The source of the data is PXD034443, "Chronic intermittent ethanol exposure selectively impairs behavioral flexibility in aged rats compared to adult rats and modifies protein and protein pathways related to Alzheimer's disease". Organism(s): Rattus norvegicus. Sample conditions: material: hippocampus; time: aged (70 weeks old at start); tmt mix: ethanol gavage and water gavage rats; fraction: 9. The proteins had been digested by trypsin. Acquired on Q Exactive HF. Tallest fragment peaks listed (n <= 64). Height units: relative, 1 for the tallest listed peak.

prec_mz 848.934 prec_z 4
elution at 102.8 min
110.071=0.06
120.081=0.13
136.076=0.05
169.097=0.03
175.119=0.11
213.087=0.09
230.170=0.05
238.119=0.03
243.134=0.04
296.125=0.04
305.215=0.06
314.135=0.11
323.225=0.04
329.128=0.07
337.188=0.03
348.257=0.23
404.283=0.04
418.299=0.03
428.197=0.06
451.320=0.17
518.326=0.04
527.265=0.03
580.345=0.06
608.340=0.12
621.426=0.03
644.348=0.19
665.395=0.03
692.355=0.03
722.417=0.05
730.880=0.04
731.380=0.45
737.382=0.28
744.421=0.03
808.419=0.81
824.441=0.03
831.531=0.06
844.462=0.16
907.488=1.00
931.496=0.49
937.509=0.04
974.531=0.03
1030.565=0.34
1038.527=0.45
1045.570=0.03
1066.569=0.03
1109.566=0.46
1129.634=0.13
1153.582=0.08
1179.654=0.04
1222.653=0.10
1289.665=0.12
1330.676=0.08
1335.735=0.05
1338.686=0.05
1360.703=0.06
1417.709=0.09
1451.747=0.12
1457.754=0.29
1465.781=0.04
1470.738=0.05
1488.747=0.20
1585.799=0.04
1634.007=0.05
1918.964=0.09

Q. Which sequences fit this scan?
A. [+304.2071]-M[+15.9949]GVEAVMALLEGTPDTPAC[+57.0215]VVSLSGNQAVR (99%)

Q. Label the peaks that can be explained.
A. 907.49 [b6]; 808.42 [b5]; 931.50 [y9]; 1109.57 [b8]; 1038.53 [b7]; 731.38 [y7]; 1030.57 [y10]; 1457.75 [y14]; 737.38 [b4]; 644.35 [y6]; 844.46 [y8]; 1129.63 [y11]; 1289.67 [y12]; 608.34 [b3]; 314.14 [int. TPD]; 175.12 [y1]; 1222.65 [b9]; 213.09 [int. PD]; 329.13 [int. PAC[+57.0215]]; 1360.70 [y13]; 580.35 [a3]; 428.20 [int. PAC[+57.0215]V]; 305.22 [whole tag]; 1335.74 [b10]; 296.13 [int. TPD-H2O]; 243.13 [int. LE]; 169.10 [int. PA]; 527.27 [int. PAC[+57.0215]VV]; 1045.57 [b8-CH4SO]; 974.53 [b7-CH4SO]; 744.42 [b5-CH4SO]